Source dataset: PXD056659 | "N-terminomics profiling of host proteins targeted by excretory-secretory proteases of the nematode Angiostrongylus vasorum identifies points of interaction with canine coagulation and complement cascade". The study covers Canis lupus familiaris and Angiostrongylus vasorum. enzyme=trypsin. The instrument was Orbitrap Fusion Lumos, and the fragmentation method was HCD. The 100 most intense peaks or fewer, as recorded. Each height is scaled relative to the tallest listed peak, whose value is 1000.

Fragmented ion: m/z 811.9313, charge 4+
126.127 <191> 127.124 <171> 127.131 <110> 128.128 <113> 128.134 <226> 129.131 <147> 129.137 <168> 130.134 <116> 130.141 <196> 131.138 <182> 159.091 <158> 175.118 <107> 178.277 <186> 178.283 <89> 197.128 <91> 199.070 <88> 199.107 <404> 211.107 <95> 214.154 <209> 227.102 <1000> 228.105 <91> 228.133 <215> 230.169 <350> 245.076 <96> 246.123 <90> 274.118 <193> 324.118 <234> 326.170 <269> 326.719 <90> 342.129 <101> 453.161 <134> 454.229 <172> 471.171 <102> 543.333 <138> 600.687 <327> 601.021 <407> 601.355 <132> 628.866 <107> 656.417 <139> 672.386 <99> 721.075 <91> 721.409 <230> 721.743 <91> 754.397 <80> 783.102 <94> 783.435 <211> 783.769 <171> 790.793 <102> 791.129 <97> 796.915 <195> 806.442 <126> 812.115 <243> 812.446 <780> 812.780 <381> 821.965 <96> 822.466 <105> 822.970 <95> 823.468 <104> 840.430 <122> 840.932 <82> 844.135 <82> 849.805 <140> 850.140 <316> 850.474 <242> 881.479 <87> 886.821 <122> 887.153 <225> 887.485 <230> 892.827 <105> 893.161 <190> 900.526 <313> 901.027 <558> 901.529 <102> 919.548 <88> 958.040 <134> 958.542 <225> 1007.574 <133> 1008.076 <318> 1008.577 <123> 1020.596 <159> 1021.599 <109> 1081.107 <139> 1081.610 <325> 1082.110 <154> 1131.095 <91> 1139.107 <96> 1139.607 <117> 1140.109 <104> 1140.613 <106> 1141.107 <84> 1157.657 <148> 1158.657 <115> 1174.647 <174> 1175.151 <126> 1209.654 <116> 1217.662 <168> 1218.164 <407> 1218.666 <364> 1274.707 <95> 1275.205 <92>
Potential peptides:
#1 EDPEVQISWFVDGK(+229.16)EVHTAK(+229.16)TQSR 99%
Elemental formula: C138[13C]8H228N36[15N]2O45
Precursor error: +1.0 ppm
Intensity explained: 55%
Bond coverage: 15 of 23
Observed mass: 3243.696 Da
Order taken from the database: E1-D2, V5-Q6, G13-E15, A19-S23
Peak identities:
126.13 → reporter ion
127.12 → reporter ion
127.13 → reporter ion
128.13 → reporter ion
128.13 → reporter ion
129.13 → reporter ion
129.14 → reporter ion
130.13 → reporter ion
130.14 → reporter ion
131.14 → reporter ion
159.09 → imm W
175.12 → y_1
230.17 → tag ion
245.08 → b_2
324.12 → b_3-18
326.17 → internal PEV
342.13 → b_3
453.16 → b_4-18
454.23 → internal PEVQ
471.17 → b_4
600.69 → y_12(3+)
601.02 → y_12(3+) M+1
601.36 → y_12(3+) M+2
628.87 → y_9(2+)
721.08 → y_15(3+)
721.41 → y_15(3+) M+1
721.74 → y_15(3+) M+2
783.10 → y_16(3+)
783.44 → y_16(3+) M+1
783.77 → y_16(3+) M+2
849.81 → y_18(3+)
850.14 → y_18(3+) M+1
850.47 → y_18(3+) M+2
900.53 → y_12(2+)
901.03 → y_12(2+) M+1
901.53 → y_12(2+) M+2
919.55 → y_6
958.04 → y_13(2+)
958.54 → y_13(2+) M+1
1007.57 → y_14(2+)
1008.08 → y_14(2+) M+1
1008.58 → y_14(2+) M+2
1020.60 → y_7
1021.60 → y_7 M+1
1081.11 → y_15(2+)
1081.61 → y_15(2+) M+1
1082.11 → y_15(2+) M+2
1157.66 → y_8
1158.66 → y_8 M+1
1217.66 → y_17(2+)
1218.16 → y_17(2+) M+1
1218.67 → y_17(2+) M+2